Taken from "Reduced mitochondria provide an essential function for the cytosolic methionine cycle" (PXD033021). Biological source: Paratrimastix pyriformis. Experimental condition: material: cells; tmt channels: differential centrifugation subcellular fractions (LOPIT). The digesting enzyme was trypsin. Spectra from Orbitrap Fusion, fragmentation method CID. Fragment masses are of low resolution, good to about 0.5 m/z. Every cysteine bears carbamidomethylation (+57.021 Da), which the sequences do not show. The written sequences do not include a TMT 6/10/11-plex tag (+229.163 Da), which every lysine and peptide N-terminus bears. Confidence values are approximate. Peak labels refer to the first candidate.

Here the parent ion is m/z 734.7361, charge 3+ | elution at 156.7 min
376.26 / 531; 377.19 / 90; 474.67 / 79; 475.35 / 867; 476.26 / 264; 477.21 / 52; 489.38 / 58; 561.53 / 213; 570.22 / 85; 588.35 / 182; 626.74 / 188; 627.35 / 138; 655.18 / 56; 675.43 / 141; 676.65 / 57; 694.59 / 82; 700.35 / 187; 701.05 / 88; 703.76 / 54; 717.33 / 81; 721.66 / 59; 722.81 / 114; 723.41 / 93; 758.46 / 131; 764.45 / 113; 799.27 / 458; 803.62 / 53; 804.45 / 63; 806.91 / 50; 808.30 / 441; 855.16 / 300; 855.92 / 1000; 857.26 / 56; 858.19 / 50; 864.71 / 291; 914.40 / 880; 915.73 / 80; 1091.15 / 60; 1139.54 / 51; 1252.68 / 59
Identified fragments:
376.26  y(1)
377.19  y(1) 13C
475.35  y(2)
476.26  y(2) 13C
561.53  b(8)-H2O++
570.22  b(8)++
588.35  y(3)
626.74  b(9)++
675.43  y(4)
700.35  b(10)++
764.45  b(11)++
803.62  y(5)
808.30  y(12)++ or b(12)++
864.71  b(13)++
914.40  b(14)++
1139.54  b(8)
1252.68  b(9)
Assignment: LEDCYASALFQSLVK
Conf.: 0.99
Mods: only the fixed ones
Calculated mass: 2201.1808 Da
Error: +2.6 ppm
Share of listed intensity explained: 59%
Protein match: Dynein heavy chain 8 (PAPYR_5947, A0ABQ8ULL9)
Protein positions: 385-399
Organism: Paratrimastix pyriformis
Observed mass: 2201.186 Da
Order not shown by the fragments: L1-A8